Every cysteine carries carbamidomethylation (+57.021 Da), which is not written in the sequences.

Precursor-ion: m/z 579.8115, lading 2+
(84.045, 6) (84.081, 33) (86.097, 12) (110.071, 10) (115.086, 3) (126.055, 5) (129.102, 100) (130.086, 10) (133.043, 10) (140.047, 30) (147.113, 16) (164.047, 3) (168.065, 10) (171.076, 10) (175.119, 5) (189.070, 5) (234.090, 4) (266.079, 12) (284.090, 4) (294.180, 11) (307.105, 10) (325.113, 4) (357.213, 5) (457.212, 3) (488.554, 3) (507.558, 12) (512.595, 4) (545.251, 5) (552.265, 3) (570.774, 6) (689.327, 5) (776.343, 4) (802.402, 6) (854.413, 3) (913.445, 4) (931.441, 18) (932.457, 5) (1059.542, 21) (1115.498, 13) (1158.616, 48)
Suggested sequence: VKELHEEFK
Confidence: 99%
Modifications: none | Elemental formula: C53H83N13O16 | Calculated monoisotopic mass: 1157.6081 Da | Precursor mass error: +0.3 ppm | Intensity explained: 64% | Cleavages seen: 7 of 8 | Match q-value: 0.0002 | From protein: Uncharacterized protein (NEMVEDRAFT_v1g245153, A7SGM0) | Location: 254-262 | Species: Nematostella vectensis | Observed mass: 1157.608 Da | Order taken from the database: none
Annotation: E-H2O immonium = 84.045, K-NH3 immonium = 84.081, L/I immonium = 86.097, H immonium = 110.071, y1-H2O = 129.102, y1-NH3 = 130.086, y1 = 147.113, y2 = 294.180, b3 = 357.213, y4 = 552.265, y5 = 689.327, y6 = 802.402, y7-H2O = 913.445, y7 = 931.441, y8 = 1059.542, p = 1158.616

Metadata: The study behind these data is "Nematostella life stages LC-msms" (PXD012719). Biological source: Nematostella vectensis. The protease here was trypsin. Tandem mass spectra were obtained on Q Exactive. These are deconvoluted peaks, so an ion of higher charge, the precursor included, can appear at its 1+ m/z.